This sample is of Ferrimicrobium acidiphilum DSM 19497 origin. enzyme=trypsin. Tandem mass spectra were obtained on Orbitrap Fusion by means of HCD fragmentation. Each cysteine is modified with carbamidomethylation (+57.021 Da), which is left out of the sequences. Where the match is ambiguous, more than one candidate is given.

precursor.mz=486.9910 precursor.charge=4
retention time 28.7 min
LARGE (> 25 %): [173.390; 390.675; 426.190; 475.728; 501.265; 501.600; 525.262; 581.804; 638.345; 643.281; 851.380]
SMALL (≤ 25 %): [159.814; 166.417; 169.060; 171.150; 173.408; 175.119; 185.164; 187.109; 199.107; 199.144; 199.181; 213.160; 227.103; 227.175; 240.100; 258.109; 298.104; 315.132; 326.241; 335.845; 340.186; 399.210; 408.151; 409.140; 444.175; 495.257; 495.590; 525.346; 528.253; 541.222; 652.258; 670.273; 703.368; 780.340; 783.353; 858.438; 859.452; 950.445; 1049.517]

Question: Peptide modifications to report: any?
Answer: Yes, it has deamidation on Q14.

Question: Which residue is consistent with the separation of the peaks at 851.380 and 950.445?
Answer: A difference of 99.065 is observed; it matches valine (V), residue mass 99.068.

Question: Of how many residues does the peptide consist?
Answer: 17 residues.

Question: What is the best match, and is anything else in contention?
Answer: EGEQPELIVVAHDQ[Deamidated]SHR
ID confidence: 0.99

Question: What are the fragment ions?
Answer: 169.060 (b2-H2O), 171.150 (VV-CO internal), 175.119 (y1), 185.164 (IV-CO internal), 199.107 (PE-CO internal), 199.144 (VV internal), 199.181 (LI-CO internal), 213.160 (IV internal), 227.103 (PE internal), 227.175 (LI internal), 240.100 (EQ-H2O internal), 258.109 (EQ internal), 298.104 (b3-H2O), 315.132 (GEQ internal), 340.186 (PEL internal), 390.675 (y6^2+), 399.210 (y3), 426.190 (y7^2+), 444.175 (b4), 475.728 (y8^2+), 501.265 (y13^3+), 501.600 (y13^3+ isotope), 525.262 (y9^2+), 528.253 (y4), 541.222 (b5), 581.804 (y10^2+), 638.345 (y11^2+), 643.281 (y5), 652.258 (b6-H2O), 670.273 (b6), 780.340 (y6), 783.353 (b7), 851.380 (y7), 950.445 (y8), 1049.517 (y9)

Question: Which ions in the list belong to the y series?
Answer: y1, y3, y4, y5, y6, y7, y8, y9, y10, y11 and y13.

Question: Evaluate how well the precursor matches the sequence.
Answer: Calculated m/z 486.9907 implies an error of +0.6 ppm.

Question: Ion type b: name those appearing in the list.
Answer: b4, b5, b6 and b7.

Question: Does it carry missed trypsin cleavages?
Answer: There are none.